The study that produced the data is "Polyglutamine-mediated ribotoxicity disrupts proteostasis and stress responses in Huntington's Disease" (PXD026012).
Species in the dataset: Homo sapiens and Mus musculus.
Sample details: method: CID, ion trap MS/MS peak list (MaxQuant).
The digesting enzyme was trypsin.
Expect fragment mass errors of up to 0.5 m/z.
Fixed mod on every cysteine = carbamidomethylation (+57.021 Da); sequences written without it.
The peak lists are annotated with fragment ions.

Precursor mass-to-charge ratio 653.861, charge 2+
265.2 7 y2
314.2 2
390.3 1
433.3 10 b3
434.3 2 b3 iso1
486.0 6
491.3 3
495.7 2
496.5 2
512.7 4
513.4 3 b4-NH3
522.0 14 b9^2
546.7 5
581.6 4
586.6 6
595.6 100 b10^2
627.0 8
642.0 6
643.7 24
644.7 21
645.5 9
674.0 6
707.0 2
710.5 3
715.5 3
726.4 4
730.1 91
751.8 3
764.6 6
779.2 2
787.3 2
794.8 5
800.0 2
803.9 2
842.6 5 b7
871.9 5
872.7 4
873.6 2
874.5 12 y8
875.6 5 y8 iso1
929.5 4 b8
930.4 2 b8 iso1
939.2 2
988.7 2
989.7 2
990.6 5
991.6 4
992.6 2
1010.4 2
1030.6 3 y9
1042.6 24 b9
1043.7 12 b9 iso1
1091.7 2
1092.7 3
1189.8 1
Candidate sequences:
  YLRPPNTSLFV	secure
Modifications: none
Share of listed intensity explained: 43%
Precursor neutral mass: 1305.707 Da